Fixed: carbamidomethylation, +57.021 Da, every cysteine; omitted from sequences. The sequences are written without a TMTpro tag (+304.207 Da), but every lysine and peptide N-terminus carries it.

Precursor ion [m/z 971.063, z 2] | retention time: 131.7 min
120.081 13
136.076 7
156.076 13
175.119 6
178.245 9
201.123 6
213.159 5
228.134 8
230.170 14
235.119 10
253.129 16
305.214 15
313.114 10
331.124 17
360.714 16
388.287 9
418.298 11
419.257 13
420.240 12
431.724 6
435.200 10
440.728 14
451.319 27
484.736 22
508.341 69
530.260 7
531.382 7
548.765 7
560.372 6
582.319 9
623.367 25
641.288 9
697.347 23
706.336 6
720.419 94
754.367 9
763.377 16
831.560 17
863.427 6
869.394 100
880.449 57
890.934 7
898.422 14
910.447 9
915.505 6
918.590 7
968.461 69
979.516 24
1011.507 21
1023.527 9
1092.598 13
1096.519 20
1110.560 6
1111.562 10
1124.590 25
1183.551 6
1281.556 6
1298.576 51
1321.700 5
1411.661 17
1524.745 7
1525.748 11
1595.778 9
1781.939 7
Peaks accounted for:
ion	m/z
imm F	120.081
cleaved tag	305.214
b1+	420.240
y1+	451.319
y2+	508.341
b4+	763.377
y5+	831.560
b5+	910.447
y6+	918.590
b6+	1023.527
b7+	1110.560
Interpretation: DVEDFLSPLLGK
How sure: 0.99
Theoretical neutral mass: 1940.1116 Da
Explained intensity: 18%
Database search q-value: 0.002
Source protein: Large ribosomal subunit protein mL49 (MRPL49, Q13405)
Position in protein: 123-134
Taxon: Homo sapiens
Observed mass: 1940.111 Da
Residues whose order the peaks leave open: V2-D4, P8-L10
Probable second peptide in the scan: NYDGDVQSDILAQGFGSLGLM(+15.99)TSVLVCPDGK, charge 4, m/z 970.99; its peaks: b2+ 582.319, y3+ 623.367, b3+ 697.347, y4+ 720.419, b4+ 754.367, b5+ 869.394, y5+ 880.449, b6+ 968.461, y6+ 979.516, y7+ 1092.598, b7+ 1096.519, b8+ 1183.551, b9+ 1298.576, b10+ 1411.661, b11+ 1524.745, b12+ 1595.778

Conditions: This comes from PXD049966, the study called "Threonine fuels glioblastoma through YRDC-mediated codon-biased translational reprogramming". Material from Homo sapiens was analysed. Sample conditions: strain: GSC456; material: glioblastoma stem cells; health: glioblastoma; fraction: 04. Enzymatic digestion was performed using trypsin. MS/MS on Orbitrap Fusion Lumos, fragmentation by HCD.